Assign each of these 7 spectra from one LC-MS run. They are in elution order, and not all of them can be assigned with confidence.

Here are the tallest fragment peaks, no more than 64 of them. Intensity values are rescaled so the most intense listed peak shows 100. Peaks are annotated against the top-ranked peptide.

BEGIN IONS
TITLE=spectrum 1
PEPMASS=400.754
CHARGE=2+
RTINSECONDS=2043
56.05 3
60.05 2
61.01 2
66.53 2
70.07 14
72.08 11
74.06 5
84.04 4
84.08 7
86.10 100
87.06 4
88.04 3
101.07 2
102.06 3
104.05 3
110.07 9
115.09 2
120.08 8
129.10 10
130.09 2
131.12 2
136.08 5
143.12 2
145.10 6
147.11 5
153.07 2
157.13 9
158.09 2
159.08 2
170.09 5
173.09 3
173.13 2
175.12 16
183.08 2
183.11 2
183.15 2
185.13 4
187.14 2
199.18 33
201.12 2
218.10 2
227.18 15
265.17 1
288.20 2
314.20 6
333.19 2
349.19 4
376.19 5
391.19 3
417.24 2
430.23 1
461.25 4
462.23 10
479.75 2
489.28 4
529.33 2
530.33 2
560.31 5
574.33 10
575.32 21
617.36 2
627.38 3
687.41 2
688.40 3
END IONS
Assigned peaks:
y1 +R	175.12
y3 +SA	333.19
y4 +Q	461.25
y5 +L	574.33
y6 +L	687.41
b2 +LL	227.18
y1-NH3	158.09
a2	199.18
int SA	159.08
immonium S	60.05
immonium Q-NH3	84.04
immonium L/I	86.10
immonium Q	101.07
Plausible peptides:
1. LLLQSAR (80%)

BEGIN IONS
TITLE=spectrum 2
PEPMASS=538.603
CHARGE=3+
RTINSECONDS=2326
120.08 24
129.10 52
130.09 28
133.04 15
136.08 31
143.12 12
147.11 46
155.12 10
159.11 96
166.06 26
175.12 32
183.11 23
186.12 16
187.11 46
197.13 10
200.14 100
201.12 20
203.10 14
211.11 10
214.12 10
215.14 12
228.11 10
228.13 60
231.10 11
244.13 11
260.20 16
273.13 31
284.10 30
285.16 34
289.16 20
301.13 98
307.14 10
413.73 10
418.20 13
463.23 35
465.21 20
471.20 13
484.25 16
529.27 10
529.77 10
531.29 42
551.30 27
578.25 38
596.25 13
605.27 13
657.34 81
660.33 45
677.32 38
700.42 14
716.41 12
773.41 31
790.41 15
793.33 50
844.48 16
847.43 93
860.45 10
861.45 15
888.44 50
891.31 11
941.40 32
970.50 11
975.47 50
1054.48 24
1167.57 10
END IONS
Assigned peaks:
y1 +K	147.11
y2 +I	260.20
y10++	551.30
y12++ +PD	657.34
y13+++ +H	484.25
b2 +YH	301.13
y1-H2O	129.10
y1-NH3	130.09
a2	273.13
immonium Y	136.08
Plausible peptides:
1. YHPDDRPSASDIIK (80%)

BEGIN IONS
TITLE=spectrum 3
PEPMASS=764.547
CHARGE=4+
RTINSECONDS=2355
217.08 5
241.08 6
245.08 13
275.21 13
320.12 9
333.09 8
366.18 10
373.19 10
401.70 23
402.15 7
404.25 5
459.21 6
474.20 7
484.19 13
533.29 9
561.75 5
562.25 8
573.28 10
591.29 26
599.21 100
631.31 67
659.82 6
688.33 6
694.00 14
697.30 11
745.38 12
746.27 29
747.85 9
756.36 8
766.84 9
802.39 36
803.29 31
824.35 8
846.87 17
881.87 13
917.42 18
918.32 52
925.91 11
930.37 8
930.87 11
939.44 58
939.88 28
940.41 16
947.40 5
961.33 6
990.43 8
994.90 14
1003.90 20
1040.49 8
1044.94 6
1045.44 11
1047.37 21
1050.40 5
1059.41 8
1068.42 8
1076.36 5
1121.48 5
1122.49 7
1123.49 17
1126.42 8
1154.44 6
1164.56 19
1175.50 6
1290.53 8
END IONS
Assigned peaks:
y2 +KK	275.21
y3 +E	404.25
y4 +E	533.29
y6 +PD	745.38
y6++	373.19
y7 +G	802.39
y7++	401.70
y8 +D	917.42
y8++	459.21
y10 +EE	1175.50
y11 +D	1290.53
y13++ +NK	766.84
y14++ +D	824.35
y15++ +D	881.87
y17++ +ED	1003.90
y18++ +E	1068.42
y20++ +GD	1154.44
y16-H2O++	930.37
y16-NH3++	930.87
y17-H2O++	994.90
y18-H2O++	1059.41
int DFG	320.12
Plausible peptides:
1. MPEGADFGDEEDDDNKDEEDGPDEEKK (99%)
Theoretical neutral mass: 3054.1680 Da; Bonds covered: 14 of 26; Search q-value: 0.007; Species: Giardia intestinalis

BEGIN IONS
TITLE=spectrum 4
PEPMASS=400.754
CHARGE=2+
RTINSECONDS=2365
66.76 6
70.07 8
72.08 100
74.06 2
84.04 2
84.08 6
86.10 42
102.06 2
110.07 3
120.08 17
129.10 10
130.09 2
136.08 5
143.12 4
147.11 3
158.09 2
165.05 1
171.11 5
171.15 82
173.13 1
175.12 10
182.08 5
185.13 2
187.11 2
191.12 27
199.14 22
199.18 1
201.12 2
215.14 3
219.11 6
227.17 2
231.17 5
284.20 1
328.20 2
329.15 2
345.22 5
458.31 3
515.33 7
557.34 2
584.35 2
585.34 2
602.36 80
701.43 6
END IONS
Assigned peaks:
y1 +R	175.12
y3 +GL	345.22
y4 +L	458.31
y5 +G	515.33
y6 +S	602.36
y7 +V	701.43
b2 +VV	199.14
y1-NH3	158.09
y3-NH3	328.20
y6-H2O	584.35
y6-NH3	585.34
a2	171.15
int GL-CO	143.12
int GL	171.11
int VS	187.11
int LGL	284.20
immonium V	72.08
immonium L/I	86.10
Plausible peptides:
1. VVSGLGLR (98%)
Theoretical neutral mass: 799.4916 Da; Bonds covered: 6 of 7; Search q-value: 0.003; Species: Giardia intestinalis

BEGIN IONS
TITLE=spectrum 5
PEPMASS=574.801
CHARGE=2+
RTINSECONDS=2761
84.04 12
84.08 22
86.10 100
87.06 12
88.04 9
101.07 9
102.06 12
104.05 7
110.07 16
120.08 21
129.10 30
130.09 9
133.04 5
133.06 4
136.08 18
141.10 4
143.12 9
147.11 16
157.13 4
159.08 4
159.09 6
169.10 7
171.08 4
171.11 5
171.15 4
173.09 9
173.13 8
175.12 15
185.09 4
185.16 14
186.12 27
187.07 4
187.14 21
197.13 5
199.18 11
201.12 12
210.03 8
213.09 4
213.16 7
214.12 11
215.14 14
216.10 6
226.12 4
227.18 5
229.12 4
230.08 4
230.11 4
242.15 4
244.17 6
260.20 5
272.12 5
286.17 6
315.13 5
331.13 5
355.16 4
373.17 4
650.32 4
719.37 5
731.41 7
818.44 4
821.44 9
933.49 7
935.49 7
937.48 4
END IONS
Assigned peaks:
y1 +K	147.11
y2 +L	260.20
y7	821.44
y8 +N	935.49
b2 +NV	214.12
y1-H2O	129.10
y1-NH3	130.09
a1	87.06
a2	186.12
immonium K-NH3	84.08
immonium L/I	86.10
immonium D	88.04
immonium Y	136.08
Plausible peptides:
1. NVNPDSVYLK (65%)

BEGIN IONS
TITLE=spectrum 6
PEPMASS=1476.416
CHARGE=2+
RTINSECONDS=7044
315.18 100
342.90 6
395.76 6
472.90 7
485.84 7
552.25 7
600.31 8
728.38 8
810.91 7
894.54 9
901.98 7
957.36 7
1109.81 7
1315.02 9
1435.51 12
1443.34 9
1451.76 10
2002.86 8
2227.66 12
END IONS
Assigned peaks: -
Plausible peptides: not identified

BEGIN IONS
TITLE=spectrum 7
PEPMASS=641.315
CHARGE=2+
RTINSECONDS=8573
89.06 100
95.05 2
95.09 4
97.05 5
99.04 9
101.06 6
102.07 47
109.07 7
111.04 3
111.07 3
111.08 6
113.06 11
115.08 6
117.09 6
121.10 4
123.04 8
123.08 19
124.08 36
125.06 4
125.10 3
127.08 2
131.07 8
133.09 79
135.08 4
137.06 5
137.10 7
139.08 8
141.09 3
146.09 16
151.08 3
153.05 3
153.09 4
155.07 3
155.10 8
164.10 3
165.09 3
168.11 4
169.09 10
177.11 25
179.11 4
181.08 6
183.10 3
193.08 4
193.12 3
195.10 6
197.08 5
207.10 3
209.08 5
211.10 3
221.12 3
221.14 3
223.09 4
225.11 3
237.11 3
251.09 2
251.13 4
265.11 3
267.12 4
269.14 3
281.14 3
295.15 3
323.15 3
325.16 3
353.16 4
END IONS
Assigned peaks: -
Plausible peptides: none found

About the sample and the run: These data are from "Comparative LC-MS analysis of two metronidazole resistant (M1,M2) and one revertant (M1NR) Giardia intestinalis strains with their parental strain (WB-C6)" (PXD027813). Sampled organism(s): Giardia lamblia ATCC 50803. Conditions of this sample: material: trophozoite cells; medium: TYI-S-33; strain: WB-C6; genotype: parental, metronidazole sensitive. The digesting enzyme was trypsin. Tandem mass spectra were obtained on Q Exactive Plus by means of HCD fragmentation.